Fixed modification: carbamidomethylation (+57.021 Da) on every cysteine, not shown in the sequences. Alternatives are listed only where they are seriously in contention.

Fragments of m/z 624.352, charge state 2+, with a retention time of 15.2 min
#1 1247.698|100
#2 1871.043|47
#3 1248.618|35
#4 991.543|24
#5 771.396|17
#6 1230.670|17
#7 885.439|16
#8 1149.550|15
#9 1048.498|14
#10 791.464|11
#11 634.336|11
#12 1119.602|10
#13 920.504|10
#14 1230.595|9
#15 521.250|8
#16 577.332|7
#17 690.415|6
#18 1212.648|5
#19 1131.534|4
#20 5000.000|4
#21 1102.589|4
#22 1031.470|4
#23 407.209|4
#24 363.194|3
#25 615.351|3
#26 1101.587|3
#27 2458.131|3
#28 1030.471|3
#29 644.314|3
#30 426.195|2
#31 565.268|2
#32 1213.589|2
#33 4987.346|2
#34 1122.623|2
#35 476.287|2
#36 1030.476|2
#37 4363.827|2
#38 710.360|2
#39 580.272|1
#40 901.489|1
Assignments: y4 = 476.287, y5 = 577.332, y6 = 690.415, y7 = 791.464, y8 = 920.504, y9 = 991.543, y10 = 1119.602, y10-H2O = 1101.587, parent-H2O(2+) = 615.351, parent = 1247.698
Possible sequences:
1) KQAETLTLTSR	50%
2) KQAETITLTSR	50%
These differ only by I and L, which have the same mass.

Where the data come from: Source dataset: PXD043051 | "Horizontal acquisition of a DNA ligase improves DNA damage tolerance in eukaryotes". Organism: Adineta vaga. Conditions of this sample: material: whole animal soluble protein extract. Digestion protease: trypsin. The instrument used was timsTOF Pro.